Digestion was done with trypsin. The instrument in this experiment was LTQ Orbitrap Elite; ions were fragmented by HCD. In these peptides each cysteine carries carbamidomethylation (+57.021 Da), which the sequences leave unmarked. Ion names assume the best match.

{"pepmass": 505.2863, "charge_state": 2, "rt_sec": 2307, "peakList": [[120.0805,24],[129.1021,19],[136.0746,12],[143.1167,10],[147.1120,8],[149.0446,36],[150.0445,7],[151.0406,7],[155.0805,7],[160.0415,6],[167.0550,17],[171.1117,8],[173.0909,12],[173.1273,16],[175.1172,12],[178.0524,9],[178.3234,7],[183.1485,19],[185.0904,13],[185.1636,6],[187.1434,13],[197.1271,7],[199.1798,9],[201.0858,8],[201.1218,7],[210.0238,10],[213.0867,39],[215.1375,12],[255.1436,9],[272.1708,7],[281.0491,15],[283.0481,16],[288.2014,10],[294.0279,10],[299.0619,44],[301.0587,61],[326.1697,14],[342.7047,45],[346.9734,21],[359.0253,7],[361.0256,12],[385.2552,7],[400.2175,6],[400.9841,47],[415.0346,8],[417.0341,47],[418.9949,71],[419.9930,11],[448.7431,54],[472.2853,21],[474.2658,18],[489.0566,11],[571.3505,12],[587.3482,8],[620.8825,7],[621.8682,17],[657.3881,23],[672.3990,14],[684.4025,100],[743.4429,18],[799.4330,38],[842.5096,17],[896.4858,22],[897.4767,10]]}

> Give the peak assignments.
* 175.1172 = y1
* 288.2014 = y2
* 474.2658 = y4
* 587.3482 = y5
* 684.4025 = y6
* 342.7047 = y6 2+
* 799.4330 = y7
* 400.2175 = y7 2+
* 896.4858 = y8
* 448.7431 = y8 2+
* 326.1697 = b3
* 183.1485 = a2

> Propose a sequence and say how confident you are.
LPDPIGEIR
Confidence: 0.99
Other possibilities: nothing close